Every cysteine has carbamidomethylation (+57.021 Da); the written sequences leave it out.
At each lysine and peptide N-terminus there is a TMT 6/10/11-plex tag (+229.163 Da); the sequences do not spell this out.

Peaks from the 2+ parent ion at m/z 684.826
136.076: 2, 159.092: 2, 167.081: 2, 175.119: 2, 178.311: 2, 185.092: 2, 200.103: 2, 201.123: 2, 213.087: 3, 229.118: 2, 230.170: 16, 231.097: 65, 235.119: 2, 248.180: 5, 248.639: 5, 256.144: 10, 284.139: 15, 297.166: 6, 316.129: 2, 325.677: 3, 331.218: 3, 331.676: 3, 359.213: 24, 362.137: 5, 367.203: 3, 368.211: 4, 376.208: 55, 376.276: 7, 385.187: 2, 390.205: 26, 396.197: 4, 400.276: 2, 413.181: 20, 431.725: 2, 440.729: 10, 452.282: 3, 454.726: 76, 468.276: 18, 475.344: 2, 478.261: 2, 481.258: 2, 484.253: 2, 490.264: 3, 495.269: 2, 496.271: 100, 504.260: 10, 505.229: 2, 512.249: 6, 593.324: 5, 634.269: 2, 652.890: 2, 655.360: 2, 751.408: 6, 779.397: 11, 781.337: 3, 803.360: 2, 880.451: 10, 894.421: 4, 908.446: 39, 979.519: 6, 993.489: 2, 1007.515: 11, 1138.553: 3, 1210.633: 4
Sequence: EHPWEVMPD (prob. 99%)
PTMs: only the fixed ones | Formula: C59[13C]4H90N13[15N]O18S | Matched intensity: 76% | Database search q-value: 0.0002 | Source protein: Small ribosomal subunit protein uS2 (Rpsa, P14206) | Organism: Mus musculus | Peptide ends: one end was not made by the enzyme | Residues the ladder does not order: P8-D9
Identified fragments: 496.271: b2+, 454.726: b5++, 231.097: y2+, 908.446: b5+, 390.205: b4++, 359.213: b1+, 413.181: int. PWE, 468.276: a2+, 230.170: tag ion, 284.139: int. PW, 779.397: b4+, 1007.515: b6+, 256.144: int. PW-CO, 880.451: a5+, 504.260: b6++, 512.249: int. PWEV, 979.519: a6+, 751.408: a4+, 362.137: y3+, 593.324: b3+, 331.218: a1+, 1138.553: b7+, 213.087: y2-H2O+, 235.119: int. HP, 159.092: immonium W, 316.129: int. WE, 478.261: b2-H2O+, 201.123: int. EV-CO, 229.118: int. EV

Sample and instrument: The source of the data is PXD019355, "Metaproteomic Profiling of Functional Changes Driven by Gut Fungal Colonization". Sample species: Mus musculus. Recorded for this sample: material: jejunal tissue. Proteolysis was carried out with trypsin. The instrument was Orbitrap Fusion Lumos, and the fragmentation method was HCD.